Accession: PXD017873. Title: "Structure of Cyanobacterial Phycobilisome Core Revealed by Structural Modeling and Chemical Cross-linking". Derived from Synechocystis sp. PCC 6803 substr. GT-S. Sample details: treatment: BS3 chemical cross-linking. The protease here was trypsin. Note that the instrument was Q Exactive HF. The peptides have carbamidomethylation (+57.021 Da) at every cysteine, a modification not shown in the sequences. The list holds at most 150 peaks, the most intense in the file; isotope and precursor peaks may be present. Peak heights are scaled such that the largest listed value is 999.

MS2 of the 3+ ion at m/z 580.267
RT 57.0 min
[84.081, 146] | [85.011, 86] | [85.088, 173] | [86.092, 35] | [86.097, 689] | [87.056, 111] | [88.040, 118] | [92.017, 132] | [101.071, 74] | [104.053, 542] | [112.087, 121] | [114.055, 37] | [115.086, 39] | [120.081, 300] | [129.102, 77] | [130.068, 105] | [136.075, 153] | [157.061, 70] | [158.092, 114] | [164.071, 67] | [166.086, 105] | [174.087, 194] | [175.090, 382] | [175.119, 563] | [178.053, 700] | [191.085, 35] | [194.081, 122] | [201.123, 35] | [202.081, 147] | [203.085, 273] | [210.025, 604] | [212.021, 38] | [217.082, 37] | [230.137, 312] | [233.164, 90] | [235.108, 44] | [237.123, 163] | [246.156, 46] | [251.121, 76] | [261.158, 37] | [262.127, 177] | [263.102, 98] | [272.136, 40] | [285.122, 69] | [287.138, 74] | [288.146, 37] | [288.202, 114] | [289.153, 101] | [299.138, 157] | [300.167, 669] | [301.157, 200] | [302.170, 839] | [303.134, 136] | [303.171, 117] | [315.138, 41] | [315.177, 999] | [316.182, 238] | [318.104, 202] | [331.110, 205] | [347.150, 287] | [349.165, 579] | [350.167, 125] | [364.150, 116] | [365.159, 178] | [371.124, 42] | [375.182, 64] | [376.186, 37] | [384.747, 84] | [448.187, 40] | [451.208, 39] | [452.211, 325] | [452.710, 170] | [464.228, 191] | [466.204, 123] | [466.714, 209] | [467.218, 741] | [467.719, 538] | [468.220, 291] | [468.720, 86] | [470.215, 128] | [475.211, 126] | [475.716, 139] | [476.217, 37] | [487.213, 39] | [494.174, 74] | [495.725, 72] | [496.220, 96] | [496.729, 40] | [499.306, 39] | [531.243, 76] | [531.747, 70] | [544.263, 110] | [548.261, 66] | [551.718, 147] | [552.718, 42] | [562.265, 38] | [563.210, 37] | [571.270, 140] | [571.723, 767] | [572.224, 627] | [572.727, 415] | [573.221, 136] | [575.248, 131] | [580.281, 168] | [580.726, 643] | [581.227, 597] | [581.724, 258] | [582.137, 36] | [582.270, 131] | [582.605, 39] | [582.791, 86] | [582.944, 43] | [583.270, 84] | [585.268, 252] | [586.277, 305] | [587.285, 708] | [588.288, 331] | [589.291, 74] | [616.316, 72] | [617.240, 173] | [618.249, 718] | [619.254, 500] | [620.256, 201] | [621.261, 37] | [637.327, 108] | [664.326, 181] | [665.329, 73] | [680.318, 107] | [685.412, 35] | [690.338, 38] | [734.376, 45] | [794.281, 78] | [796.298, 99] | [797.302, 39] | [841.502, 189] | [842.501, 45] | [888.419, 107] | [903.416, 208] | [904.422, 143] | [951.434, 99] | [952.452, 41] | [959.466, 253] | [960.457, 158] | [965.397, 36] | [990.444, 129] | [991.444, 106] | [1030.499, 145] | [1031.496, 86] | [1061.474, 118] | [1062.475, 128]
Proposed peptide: NSTDFIASPFDHMTR (0.75)
Measured neutral mass: 1737.779 Da
Ions assigned: 86.10 imm L/I, 87.06 a1, 88.04 imm D, 104.05 imm M, 112.09 imm R-NH3, 120.08 imm F, 158.09 y1-NH3, 174.09 a2, 175.12 y1, 202.08 b2, 285.12 b3-H2O, 303.13 b3, 452.21 y7²⁺, 452.71 y7²⁺ 13C, 487.21 y8-NH3²⁺, 495.73 y8²⁺, 531.24 y9²⁺, 531.75 y9²⁺ 13C, 544.26 y4, 903.42 y7, 904.42 y7 13C, 990.44 y8, 991.44 y8 13C, 1061.47 y9, 1062.48 b10-H2O